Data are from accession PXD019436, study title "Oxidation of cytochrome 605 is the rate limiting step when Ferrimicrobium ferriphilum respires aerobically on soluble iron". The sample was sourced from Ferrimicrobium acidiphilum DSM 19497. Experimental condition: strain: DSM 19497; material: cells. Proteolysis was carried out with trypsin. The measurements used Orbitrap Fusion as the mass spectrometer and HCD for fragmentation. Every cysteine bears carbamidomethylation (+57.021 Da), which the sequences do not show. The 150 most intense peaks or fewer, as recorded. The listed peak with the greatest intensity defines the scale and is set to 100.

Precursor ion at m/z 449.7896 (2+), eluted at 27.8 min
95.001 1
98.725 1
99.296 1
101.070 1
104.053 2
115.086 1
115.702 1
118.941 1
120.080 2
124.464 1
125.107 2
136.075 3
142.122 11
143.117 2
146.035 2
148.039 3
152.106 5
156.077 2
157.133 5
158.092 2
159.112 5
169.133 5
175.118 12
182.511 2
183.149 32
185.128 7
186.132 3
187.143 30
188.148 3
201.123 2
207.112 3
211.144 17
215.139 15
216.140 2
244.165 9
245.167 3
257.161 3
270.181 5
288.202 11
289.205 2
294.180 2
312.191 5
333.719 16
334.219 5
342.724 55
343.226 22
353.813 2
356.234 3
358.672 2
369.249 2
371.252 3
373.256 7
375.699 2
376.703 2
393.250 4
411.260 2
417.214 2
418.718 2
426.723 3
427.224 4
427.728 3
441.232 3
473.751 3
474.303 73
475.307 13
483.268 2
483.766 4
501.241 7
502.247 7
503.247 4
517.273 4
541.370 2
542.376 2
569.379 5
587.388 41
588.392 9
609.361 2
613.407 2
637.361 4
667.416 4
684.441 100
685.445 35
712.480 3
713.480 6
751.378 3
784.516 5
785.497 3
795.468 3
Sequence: LTPLTVVR, probability 99%
Elemental formula: C41H75N11O11; Calculated mass: 897.5648 Da; Matched intensity: 72%; Bonds covered: 6 of 7; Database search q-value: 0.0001; Protein match: (S)-3-amino-2-methylpropionate transaminase (davT1, A0A0D8FYL7); Residues the ladder does not order: none
Annotated peaks: 175.118 -> y(1)+ +R, 373.256 -> y(3)+ +VV, 474.303 -> y(4)+ +T, 587.388 -> y(5)+ +L, 684.441 -> y(6)+ +P, 342.724 -> y(6)++, 785.497 -> y(7)+ +T, 393.250 -> y(7)++, 215.139 -> b(2)+ +LT, 312.191 -> b(3)+ +P, 158.092 -> y(1)-NH3+, 257.161 -> y(2)-NH3+, 356.234 -> y(3)-NH3+, 569.379 -> y(5)-H2O+, 667.416 -> y(6)-NH3+, 333.719 -> y(6)-H2O++, 294.180 -> b(3)-H2O+, 187.143 -> a(2)+, 183.149 -> int. PL-CO, 201.123 -> int. TV, 211.144 -> int. PL, 411.260 -> int. PLTV, 188.148 -> a(2)+ isotope, 216.140 -> b(2)+ isotope, 334.219 -> y(6)-H2O++ isotope, 343.226 -> y(6)++ isotope, 475.307 -> y(4)+ isotope, 588.392 -> y(5)+ isotope, 685.445 -> y(6)+ isotope